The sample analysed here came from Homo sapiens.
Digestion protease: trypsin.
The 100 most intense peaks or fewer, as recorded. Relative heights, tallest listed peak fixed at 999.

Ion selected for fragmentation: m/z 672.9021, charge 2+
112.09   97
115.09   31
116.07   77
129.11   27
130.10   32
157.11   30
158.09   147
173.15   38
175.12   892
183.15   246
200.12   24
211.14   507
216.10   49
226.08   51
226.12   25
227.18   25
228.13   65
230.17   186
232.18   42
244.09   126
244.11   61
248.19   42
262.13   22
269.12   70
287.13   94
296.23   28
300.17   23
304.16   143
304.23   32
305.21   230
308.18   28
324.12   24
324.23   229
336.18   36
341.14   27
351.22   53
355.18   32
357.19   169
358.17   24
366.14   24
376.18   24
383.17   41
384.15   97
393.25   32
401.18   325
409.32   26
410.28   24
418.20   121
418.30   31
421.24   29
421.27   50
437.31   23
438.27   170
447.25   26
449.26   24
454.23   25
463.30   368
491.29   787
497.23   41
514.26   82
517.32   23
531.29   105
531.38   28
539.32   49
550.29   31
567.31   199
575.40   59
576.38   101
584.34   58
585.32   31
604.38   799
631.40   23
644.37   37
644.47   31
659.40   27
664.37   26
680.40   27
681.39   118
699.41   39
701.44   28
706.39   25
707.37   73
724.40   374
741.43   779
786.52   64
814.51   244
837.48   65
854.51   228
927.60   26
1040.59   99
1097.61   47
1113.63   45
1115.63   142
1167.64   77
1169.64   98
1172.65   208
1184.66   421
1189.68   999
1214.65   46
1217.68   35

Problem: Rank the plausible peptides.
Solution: (tmtpro)-WIPLINER
Probability: 99%
Alternative assignments: n/a

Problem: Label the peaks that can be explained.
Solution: 175.12 -> y1 | 304.16 -> y2 | 418.20 -> y3 | 531.29 -> y4 | 644.37 -> y5 | 741.43 -> y6 | 854.51 -> y7 | 491.29 -> b1 | 604.38 -> b2 | 701.44 -> b3 | 814.51 -> b4 | 927.60 -> b5 | 157.11 -> y1-H2O | 158.09 -> y1-NH3 | 287.13 -> y2-NH3 | 401.18 -> y3-NH3 | 514.26 -> y4-NH3 | 724.40 -> y6-NH3 | 837.48 -> y7-NH3 | 463.30 -> a1 | 576.38 -> a2 | 786.52 -> a4 | 183.15 -> IP-CO internal | 211.14 -> IP internal | 216.10 -> NE-CO internal | 226.08 -> NE-H2O internal | 227.18 -> LI internal | 228.13 -> IN internal | 244.09 -> NE internal | 324.23 -> IPL internal | 437.31 -> IPLI internal | 438.27 -> PLIN internal | 567.31 -> PLINE internal | 112.09 -> imm R-NH3 | 129.11 -> imm R | 305.21 -> whole tag

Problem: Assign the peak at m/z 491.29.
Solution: The signal at m/z 491.29 corresponds to b1, namely the first residue (W), charge 1+.

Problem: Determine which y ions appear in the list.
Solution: y1, y2, y3, y4, y5, y6 and y7.

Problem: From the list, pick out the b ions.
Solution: b1, b2, b3, b4 and b5.